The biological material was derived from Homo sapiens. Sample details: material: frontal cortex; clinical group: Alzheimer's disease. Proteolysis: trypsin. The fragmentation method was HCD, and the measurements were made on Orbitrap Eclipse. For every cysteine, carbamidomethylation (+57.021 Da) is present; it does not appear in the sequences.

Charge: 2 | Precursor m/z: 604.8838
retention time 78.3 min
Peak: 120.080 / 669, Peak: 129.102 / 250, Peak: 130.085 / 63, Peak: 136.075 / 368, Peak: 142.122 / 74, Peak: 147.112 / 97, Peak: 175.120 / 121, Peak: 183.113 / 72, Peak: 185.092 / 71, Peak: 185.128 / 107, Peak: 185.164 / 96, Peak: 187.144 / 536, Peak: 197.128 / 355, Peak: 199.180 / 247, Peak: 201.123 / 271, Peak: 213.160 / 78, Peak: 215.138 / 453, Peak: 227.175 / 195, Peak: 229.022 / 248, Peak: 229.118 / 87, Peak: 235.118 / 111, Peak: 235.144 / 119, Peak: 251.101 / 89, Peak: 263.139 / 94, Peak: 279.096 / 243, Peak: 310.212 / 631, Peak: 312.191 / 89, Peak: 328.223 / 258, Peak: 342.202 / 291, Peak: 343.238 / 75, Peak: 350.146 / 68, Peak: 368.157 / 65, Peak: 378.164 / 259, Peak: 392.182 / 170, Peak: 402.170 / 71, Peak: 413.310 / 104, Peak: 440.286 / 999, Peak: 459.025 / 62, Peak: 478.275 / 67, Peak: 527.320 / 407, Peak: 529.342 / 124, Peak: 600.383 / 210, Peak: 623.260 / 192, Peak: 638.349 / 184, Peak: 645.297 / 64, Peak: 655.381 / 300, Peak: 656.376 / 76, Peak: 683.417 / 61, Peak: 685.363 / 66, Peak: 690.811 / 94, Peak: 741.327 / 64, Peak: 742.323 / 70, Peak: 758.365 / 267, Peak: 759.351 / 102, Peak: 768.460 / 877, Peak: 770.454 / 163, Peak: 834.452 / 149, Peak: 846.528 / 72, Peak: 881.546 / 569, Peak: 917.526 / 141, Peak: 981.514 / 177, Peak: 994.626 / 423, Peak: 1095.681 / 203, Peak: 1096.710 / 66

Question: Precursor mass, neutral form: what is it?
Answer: The expression (m/z − 1.00728) × 2 evaluates to 1207.753 Da.

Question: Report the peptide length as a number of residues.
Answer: 11 residues in total.

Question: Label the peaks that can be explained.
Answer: y(1)+ +K at 147.112; y(3)+ +PV at 343.238; y(4)+ +P at 440.286; y(5)+ +S at 527.320; y(6)+ +Q at 655.381; y(7)+ +L at 768.460; y(8)+ +L at 881.546; y(9)+ +L at 994.626; y(10)+ +T at 1095.681; b(2)+ +IT at 215.138; b(3)+ +L at 328.223; y(1)-H2O+ at 129.102; y(1)-NH3+ at 130.085; y(6)-NH3+ at 638.349; b(2)-H2O+ at 197.128; b(3)-H2O+ at 310.212; a(2)+ at 187.144; SP internal at 185.092; LL-CO internal at 199.180; LL internal at 227.175

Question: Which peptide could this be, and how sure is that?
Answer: ITLLLQSPPVK
Reliability: 0.99
Probably mixed in: EVFSM[Oxidation]AGVVVR, charge 2, m/z 605.32; its peaks: y(1)+ at 175.120; b(2)+ at 229.118; y(5)+ at 529.342; y(6)+ at 600.383; y(8)+ at 834.452; y(9)+ at 981.514